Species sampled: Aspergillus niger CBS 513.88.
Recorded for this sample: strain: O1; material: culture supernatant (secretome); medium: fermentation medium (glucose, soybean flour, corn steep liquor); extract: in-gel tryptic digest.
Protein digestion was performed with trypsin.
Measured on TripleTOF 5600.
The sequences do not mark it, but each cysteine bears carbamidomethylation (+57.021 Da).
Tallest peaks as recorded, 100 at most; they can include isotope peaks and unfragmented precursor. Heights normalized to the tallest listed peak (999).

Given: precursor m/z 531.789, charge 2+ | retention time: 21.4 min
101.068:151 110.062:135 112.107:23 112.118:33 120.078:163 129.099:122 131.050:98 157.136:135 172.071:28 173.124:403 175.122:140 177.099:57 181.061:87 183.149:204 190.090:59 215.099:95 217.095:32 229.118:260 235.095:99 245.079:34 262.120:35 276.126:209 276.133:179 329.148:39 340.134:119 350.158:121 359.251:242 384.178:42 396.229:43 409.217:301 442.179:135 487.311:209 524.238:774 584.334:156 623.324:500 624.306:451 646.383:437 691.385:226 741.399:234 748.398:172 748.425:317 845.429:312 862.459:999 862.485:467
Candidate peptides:
* TVNGGFQIAR (almost certain)
Modified residues: none
Molecular formula: C46H75N15O14
Calculated monoisotopic mass: 1061.5618 Da
Bond coverage: 6 of 9
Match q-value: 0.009
Source protein: Contig An04c0070, genomic contig (An04g01230, A2QHW0)
Location: 265-274
Stretches of unproven order: T1-V2, G5-F6, I8-A9
Annotation:
m/z 120.078: immonium F
m/z 173.124: a2
m/z 175.122: y1
m/z 262.120: int GGF
m/z 359.251: y3
m/z 487.311: y4
m/z 691.385: y6
m/z 748.398: y7
m/z 845.429: y8-NH3
m/z 862.459: y8